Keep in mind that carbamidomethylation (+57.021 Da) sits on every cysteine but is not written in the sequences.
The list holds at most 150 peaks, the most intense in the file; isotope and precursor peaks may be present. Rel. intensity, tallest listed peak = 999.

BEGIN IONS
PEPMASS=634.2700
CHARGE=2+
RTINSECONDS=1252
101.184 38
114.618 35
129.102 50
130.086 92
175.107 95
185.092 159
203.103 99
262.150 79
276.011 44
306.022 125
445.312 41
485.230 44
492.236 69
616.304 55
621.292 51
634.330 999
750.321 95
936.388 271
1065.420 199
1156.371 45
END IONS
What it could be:
1. TTEGEEETESR | 99%
Explained intensity: 42%
Cleavages seen: 6 of 10
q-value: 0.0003
Taxon: Homo sapiens
Measured neutral mass: 1266.525 Da
Fragment annotation:
  262.150 y_2
  492.236 y_4
  621.292 y_5
  750.321 y_6
  936.388 y_8
  1065.420 y_9
  203.103 b_2
  185.092 b_2-18
  175.107 a_2

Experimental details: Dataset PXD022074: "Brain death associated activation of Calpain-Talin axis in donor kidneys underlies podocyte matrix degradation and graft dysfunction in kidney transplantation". The specimen is from Homo sapiens. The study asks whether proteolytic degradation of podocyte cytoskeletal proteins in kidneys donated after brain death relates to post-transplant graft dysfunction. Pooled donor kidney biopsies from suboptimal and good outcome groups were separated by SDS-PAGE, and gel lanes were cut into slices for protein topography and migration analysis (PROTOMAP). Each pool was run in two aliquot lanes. Recorded for this sample: run type: fraction series; material: kidney cortex biopsy, pooled; fraction: gel slice 03. The protease here was trypsin. Measurements were performed with Q Exactive HF as the instrument.